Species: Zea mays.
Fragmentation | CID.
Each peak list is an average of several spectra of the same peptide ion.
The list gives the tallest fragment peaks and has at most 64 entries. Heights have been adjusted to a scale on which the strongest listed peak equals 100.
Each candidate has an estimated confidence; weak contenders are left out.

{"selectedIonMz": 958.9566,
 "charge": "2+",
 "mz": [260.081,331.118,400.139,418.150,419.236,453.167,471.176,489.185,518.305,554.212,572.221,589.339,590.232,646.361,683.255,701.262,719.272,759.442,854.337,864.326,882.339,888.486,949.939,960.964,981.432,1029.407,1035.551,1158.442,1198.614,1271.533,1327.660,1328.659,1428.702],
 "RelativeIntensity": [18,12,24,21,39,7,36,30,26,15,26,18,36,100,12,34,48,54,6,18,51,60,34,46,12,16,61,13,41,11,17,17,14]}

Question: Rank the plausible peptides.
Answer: SGDASATEYFELGAVMLR (confidence 99%)

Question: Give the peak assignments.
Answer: y6 (646.361), y9 (1035.551), y8 (888.486), y7 (759.442), b9 (882.339), b8 (719.272), y10 (1198.614), y3 (419.236), b6-H2O (471.176), b7 (590.232), b8-H2O (701.262), p-H2O^2 (949.939), b6 (489.185), b7-H2O (572.221), y4 (518.305), b5-H2O (400.139), b5 (418.150), b3 (260.081), y5 (589.339), b9-H2O (864.326), y11 isotope (1328.659), y11 (1327.660), b10 (1029.407), y12 (1428.702), b11 (1158.442), b4 (331.118), b12 (1271.533), a9 (854.337)

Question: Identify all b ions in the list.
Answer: b3, b4, b5, b6, b7, b8, b9, b10, b11 and b12.

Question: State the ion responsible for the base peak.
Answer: m/z 646.361 is due to y6, that is, the last 6 residues (GAVMLR), charge 1+.